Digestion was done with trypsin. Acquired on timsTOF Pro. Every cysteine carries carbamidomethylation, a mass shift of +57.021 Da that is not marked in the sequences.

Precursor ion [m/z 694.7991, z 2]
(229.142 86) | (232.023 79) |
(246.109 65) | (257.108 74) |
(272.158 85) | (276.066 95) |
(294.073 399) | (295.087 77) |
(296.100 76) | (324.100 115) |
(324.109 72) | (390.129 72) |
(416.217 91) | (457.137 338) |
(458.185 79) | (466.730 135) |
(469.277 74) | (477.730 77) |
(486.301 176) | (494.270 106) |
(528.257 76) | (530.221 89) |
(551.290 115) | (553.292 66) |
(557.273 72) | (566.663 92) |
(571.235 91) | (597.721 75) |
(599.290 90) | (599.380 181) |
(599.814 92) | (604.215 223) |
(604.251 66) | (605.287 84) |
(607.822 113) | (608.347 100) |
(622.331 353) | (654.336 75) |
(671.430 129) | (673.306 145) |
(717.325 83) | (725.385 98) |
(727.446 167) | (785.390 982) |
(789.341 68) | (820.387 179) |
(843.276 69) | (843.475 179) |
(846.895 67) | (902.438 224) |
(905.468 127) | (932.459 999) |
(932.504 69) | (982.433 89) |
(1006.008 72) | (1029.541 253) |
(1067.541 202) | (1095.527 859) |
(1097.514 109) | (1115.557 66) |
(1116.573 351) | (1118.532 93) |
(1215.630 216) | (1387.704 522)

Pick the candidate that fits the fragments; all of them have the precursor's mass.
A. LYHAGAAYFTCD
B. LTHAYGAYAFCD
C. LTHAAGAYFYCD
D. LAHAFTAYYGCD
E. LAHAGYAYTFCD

Option C.

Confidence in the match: secure, 99%
Assignments: y2 = 294.073, y3 = 457.137, b5 = 494.270, b6 = 551.290, b7 = 622.331, b8 = 785.390, b9 = 932.459, b9(2+) = 466.730, b10 = 1095.527, y2-18 = 276.066, int. YC = 324.100